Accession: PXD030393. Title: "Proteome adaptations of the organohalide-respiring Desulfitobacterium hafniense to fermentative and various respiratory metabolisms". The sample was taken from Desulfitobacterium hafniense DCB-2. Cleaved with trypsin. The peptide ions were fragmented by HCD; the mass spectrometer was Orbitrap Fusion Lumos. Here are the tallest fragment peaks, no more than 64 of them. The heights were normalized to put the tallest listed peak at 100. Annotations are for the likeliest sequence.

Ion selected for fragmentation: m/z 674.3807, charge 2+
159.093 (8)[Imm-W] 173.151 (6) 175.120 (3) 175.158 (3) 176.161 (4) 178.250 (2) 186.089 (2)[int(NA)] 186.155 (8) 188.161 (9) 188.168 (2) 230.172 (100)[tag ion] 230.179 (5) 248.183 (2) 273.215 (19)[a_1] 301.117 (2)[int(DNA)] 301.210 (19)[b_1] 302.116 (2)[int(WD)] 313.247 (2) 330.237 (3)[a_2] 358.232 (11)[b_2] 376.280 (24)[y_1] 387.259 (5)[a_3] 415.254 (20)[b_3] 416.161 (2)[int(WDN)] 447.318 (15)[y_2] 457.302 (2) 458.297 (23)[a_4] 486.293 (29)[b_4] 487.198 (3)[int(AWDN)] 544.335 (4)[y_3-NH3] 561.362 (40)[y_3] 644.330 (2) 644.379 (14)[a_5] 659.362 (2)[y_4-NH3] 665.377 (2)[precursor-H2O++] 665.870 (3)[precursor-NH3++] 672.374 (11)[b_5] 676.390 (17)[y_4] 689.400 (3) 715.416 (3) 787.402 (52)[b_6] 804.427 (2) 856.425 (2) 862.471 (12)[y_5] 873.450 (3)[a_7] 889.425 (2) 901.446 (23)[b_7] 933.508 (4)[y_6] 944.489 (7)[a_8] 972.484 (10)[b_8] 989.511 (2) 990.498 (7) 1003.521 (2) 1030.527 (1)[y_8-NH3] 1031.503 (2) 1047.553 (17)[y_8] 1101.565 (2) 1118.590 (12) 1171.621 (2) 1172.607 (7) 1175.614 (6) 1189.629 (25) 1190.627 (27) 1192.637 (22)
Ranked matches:
1) (tmt)-AGGAWDNAK(tmt): 99%
Modifications: a TMT 6/10/11-plex tag on the N-terminus and a TMT 6/10/11-plex tag on K9
Molecular formula: C54[13C]8H96N14[15N]2O17
Explained intensity: 74%
Cleavages seen: 8 of 8
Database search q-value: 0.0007
Protein match: Putative K(+)-stimulated pyrophosphate-energized sodium pump (hppA, B8FXV7)
Protein positions: 607-615
Cleavage: one end was not made by the enzyme